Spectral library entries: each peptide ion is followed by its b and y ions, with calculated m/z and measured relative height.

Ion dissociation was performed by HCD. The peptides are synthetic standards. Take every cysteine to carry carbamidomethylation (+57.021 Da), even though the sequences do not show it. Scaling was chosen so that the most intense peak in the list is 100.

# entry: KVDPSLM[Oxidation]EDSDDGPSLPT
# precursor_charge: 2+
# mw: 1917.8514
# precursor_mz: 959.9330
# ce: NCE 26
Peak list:
217.118 ... 100.0 [y(2)]
851.877 ... 11.0 [b(16) 2+]
795.335 ... 10.7 [b(15) 2+]
343.198 ... 9.7 [b(3)]
640.366 ... 7.6 [b(6)]
330.202 ... 5.0 [y(3)]
787.402 ... 4.5 [b(7)]
1348.557 ... 4.3 [b(12)]
703.293 ... 4.3 [b(13) 2+]
1405.579 ... 3.8 [b(13)]
751.819 ... 3.4 [b(14) 2+]
1031.471 ... 3.1 [b(9)]
514.287 ... 2.8 [y(5)]
916.444 ... 2.7 [b(8)]
1233.530 ... 2.3 [b(11)]
1702.748 ... 2.1 [b(16)]
527.282 ... 1.9 [b(5)]
228.171 ... 1.5 [b(2)]
1118.503 ... 1.4 [b(10)]
571.309 ... 1.3 [y(6)]
900.404 ... 0.9 [b(17) 2+]
674.782 ... 0.9 [b(12) 2+]
1589.664 ... 0.6 [b(15)]
120.066 ... 0.3 [y(1)]
$$$$

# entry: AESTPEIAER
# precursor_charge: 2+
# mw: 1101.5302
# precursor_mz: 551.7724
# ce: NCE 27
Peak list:
714.378 ... 100.0 [y(6)]
201.087 ... 62.3 [b(2)]
357.693 ... 50.9 [y(6) 2+]
902.458 ... 48.8 [y(8)]
815.426 ... 9.6 [y(7)]
375.199 ... 9.1 [y(3)]
288.119 ... 8.8 [b(3)]
408.217 ... 7.1 [y(7) 2+]
488.283 ... 7.0 [y(4)]
617.325 ... 4.5 [y(5)]
389.167 ... 4.4 [b(4)]
175.119 ... 4.3 [y(1)]
304.162 ... 2.2 [y(2)]
516.254 ... 1.6 [y(9) 2+]
451.733 ... 0.6 [y(8) 2+]
1031.500 ... 0.6 [y(9)]
728.346 ... 0.4 [b(7)]
615.262 ... 0.2 [b(6)]
$$$$

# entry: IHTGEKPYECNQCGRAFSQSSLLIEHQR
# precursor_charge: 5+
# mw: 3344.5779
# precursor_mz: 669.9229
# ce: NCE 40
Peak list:
251.150 ... 100.0 [b(2)]
569.279 ... 70.9 [y(4)]
682.363 ... 67.4 [y(5)]
440.236 ... 63.1 [y(3)]
795.447 ... 37.5 [y(6)]
175.119 ... 35.9 [y(1)]
303.178 ... 23.3 [y(2)]
220.622 ... 13.1 [y(3) 2+]
352.198 ... 13.0 [b(3)]
341.685 ... 10.4 [y(5) 2+]
908.531 ... 7.4 [y(7)]
398.227 ... 7.0 [y(6) 2+]
666.357 ... 5.4 [b(6)]
538.262 ... 5.0 [b(5)]
995.563 ... 4.8 [y(8)]
1082.595 ... 3.6 [y(9)]
1210.563 ... 3.4 [y(20) 2+]
807.378 ... 3.2 [y(20) 3+]
712.651 ... 2.4 [b(18) 3+]
608.277 ... 2.0 [b(10) 2+]
528.261 ... 1.8 [b(9) 2+]
1146.042 ... 1.8 [y(19) 2+]
1068.473 ... 1.7 [b(18) 2+]
409.219 ... 1.1 [b(4)]
382.208 ... 1.1 [b(7) 2+]
$$$$

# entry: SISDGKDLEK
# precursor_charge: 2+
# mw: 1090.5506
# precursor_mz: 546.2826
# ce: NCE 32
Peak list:
891.442 ... 100.0 [y(8)]
446.225 ... 38.3 [y(8) 2+]
201.123 ... 33.0 [b(2)]
147.113 ... 15.7 [y(1)]
689.383 ... 13.8 [y(6)]
804.410 ... 11.3 [y(7)]
502.767 ... 7.0 [y(9) 2+]
389.239 ... 6.2 [y(3)]
504.266 ... 6.1 [y(4)]
703.326 ... 6.1 [b(7)]
345.195 ... 5.1 [y(6) 2+]
276.155 ... 4.2 [y(2)]
288.155 ... 3.2 [b(3)]
402.709 ... 2.9 [y(7) 2+]
945.452 ... 2.9 [b(9)]
632.361 ... 2.0 [y(5)]
816.410 ... 2.0 [b(8)]
588.299 ... 1.6 [b(6)]
$$$$

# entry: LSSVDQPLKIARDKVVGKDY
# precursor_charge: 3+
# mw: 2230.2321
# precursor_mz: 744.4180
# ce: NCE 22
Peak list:
1016.065 ... 100.0 [y(18) 2+]
923.015 ... 98.6 [y(16) 2+]
801.472 ... 65.2 [y(14) 2+]
865.502 ... 52.1 [y(15) 2+]
1059.581 ... 50.6 [y(19) 2+]
201.123 ... 50.2 [b(2)]
972.549 ... 25.2 [y(17) 2+]
502.251 ... 24.7 [b(5)]
968.073 ... 23.8 [b(18) 2+]
482.225 ... 21.4 [y(4)]
297.108 ... 20.3 [y(2)]
875.515 ... 18.1 [b(16) 2+]
712.399 ... 16.3 [b(13) 2+]
288.155 ... 11.5 [b(3)]
825.981 ... 11.3 [b(15) 2+]
581.293 ... 11.1 [y(5)]
182.081 ... 10.9 [y(1)]
632.356 ... 9.7 [y(11) 2+]
387.224 ... 8.2 [b(4)]
808.456 ... 7.3 [y(7)]
425.203 ... 7.2 [y(3)]
776.446 ... 6.8 [b(14) 2+]
904.025 ... 6.5 [b(17) 2+]
680.361 ... 6.3 [y(6)]
1025.586 ... 5.3 [b(19) 2+]
630.309 ... 5.0 [b(6)]
575.814 ... 4.9 [y(10) 2+]
752.946 ... 3.4 [y(13) 2+]
$$$$

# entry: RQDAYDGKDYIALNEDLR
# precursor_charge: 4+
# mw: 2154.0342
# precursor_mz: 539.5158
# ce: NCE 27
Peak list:
646.315 ... 100.0 [y(5)]
606.768 ... 75.5 [b(10) 2+]
698.828 ... 61.4 [b(12) 2+]
663.310 ... 47.7 [b(11) 2+]
288.203 ... 37.6 [y(2)]
532.273 ... 31.3 [y(4)]
403.230 ... 21.1 [y(3)]
759.400 ... 19.8 [y(6)]
471.231 ... 17.7 [b(4)]
525.236 ... 17.5 [b(9) 2+]
634.294 ... 15.9 [b(5)]
749.321 ... 14.4 [b(6)]
380.203 ... 10.2 [y(6) 2+]
830.437 ... 9.9 [y(7)]
755.370 ... 9.4 [b(13) 2+]
323.661 ... 8.9 [y(5) 2+]
400.194 ... 8.9 [b(3)]
175.119 ... 8.0 [y(1)]
934.427 ... 4.8 [b(16) 2+]
934.438 ... 4.8 [b(8)]
806.343 ... 4.7 [b(7)]
1049.465 ... 2.5 [b(9)]
761.381 ... 2.5 [y(13) 2+]
285.167 ... 2.2 [b(2)]
812.392 ... 1.9 [b(14) 2+]
584.944 ... 1.5 [b(15) 3+]
467.723 ... 1.4 [b(8) 2+]
466.221 ... 1.4 [b(12) 3+]
703.867 ... 1.4 [y(12) 2+]
415.722 ... 1.0 [y(7) 2+]
317.651 ... 0.7 [b(5) 2+]
236.119 ... 0.7 [b(4) 2+]
375.164 ... 0.6 [b(6) 2+]
842.912 ... 0.6 [y(14) 2+]
442.542 ... 0.4 [b(11) 3+]
266.640 ... 0.4 [y(4) 2+]
312.151 ... 0.4 [b(8) 3+]
$$$$

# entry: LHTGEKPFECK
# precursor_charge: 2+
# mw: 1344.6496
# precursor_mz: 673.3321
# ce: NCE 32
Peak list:
251.150 ... 100.0 [b(2)]
1095.514 ... 63.2 [y(9)]
680.307 ... 39.6 [y(5)]
307.143 ... 35.2 [y(2)]
616.790 ... 30.6 [y(10) 2+]
994.466 ... 28.8 [y(8)]
352.198 ... 27.4 [b(3)]
$$$$

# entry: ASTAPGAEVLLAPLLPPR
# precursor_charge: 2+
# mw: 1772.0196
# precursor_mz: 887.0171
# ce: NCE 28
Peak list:
721.940 ... 100.0 [y(14) 2+]
692.445 ... 86.2 [y(6)]
369.224 ... 74.4 [y(3)]
763.482 ... 65.0 [y(7)]
1442.873 ... 56.9 [y(14)]
876.567 ... 51.8 [y(8)]
989.651 ... 48.0 [y(9)]
1088.719 ... 28.1 [y(10)]
1217.762 ... 23.9 [y(11)]
331.161 ... 13.4 [b(4)]
757.459 ... 12.8 [y(15) 2+]
260.124 ... 8.3 [b(3)]
1345.820 ... 7.9 [y(13)]
784.384 ... 7.8 [b(9)]
1081.589 ... 5.9 [b(12)]
1010.552 ... 5.2 [b(11)]
556.273 ... 5.1 [b(7)]
897.468 ... 5.1 [b(10)]
685.315 ... 4.9 [b(8)]
1288.799 ... 4.7 [y(12)]
482.309 ... 3.9 [y(4)]
175.119 ... 2.7 [y(1)]
485.235 ... 2.3 [b(6)]
1404.810 ... 1.9 [b(15)]
272.172 ... 1.7 [y(2)]
428.214 ... 0.8 [b(5)]
159.076 ... 0.7 [b(2)]
1513.910 ... 0.7 [y(15)]
1291.726 ... 0.7 [b(14)]
595.393 ... 0.6 [y(5)]
$$$$

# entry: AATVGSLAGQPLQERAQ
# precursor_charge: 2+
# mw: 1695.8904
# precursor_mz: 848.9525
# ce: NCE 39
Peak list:
841.453 ... 100.0 [y(7)]
1026.533 ... 72.0 [y(9)]
1097.570 ... 64.0 [y(10)]
244.129 ... 51.3 [b(3)]
1354.707 ... 51.1 [y(13)]
374.215 ... 32.6 [y(3)]
143.081 ... 21.1 [b(2)]
1210.654 ... 18.4 [y(11)]
1297.686 ... 17.3 [y(12)]
503.257 ... 15.7 [y(4)]
631.316 ... 12.4 [y(5)]
969.511 ... 10.7 [y(8)]
1453.776 ... 6.3 [y(14)]
744.400 ... 4.6 [y(6)]
400.219 ... 4.6 [b(5)]
147.076 ... 3.5 [y(1)]
485.259 ... 3.3 [y(8) 2+]
343.198 ... 3.0 [b(4)]
600.335 ... 2.1 [b(7)]
218.114 ... 1.8 [y(2)]
487.251 ... 1.7 [b(6)]
1554.823 ... 1.1 [y(15)]
$$$$